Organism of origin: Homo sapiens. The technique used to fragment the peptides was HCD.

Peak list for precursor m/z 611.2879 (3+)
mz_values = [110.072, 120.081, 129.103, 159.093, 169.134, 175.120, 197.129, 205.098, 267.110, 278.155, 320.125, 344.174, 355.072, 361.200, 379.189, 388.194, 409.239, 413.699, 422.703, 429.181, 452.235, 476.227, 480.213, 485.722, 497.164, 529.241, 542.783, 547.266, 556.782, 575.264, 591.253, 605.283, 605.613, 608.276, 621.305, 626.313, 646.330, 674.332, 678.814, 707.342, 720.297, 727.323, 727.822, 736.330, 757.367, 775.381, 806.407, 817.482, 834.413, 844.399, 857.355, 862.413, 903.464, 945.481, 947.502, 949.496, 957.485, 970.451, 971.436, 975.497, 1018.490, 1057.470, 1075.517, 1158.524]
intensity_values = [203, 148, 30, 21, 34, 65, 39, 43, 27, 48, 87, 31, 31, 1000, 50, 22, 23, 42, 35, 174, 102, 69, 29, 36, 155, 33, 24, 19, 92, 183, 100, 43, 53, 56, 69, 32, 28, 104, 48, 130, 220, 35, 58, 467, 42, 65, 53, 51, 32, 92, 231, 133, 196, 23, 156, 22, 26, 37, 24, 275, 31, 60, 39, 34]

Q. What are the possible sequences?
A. RAMSEVTSLHEDDWR
Confidence: 0.99
Alternatives: none

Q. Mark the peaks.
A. [(110.072, "immonium H"), (159.093, "immonium W"), (175.120, "y1"), (267.110, "HE internal"), (344.174, "y2-NH3"), (361.200, "y2"), (379.189, "b7-H2O^2"), (388.194, "b7^2"), (422.703, "b8-H2O^2"), (429.181, "y6^2"), (476.227, "y3"), (485.722, "y7^2"), (497.164, "HEDD internal"), (529.241, "y8^2"), (547.266, "a5"), (556.782, "b10^2"), (575.264, "b5"), (591.253, "y4"), (605.283, "precursor-H2O^3"), (605.613, "precursor-NH3^3"), (621.305, "b11^2"), (674.332, "b6"), (678.814, "b12^2"), (720.297, "y5"), (727.323, "b13-H2O^2"), (727.822, "b13-NH3^2"), (736.330, "b13^2"), (757.367, "b7-H2O"), (775.381, "b7"), (834.413, "a8"), (844.399, "b8-H2O"), (857.355, "y6"), (862.413, "b8"), (947.502, "a9"), (957.485, "b9-H2O"), (970.451, "y7"), (975.497, "b9"), (1057.470, "y8"), (1158.524, "y9")]

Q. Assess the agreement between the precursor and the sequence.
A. Using the theoretical m/z of 611.2846, one obtains an error of +5.4 ppm.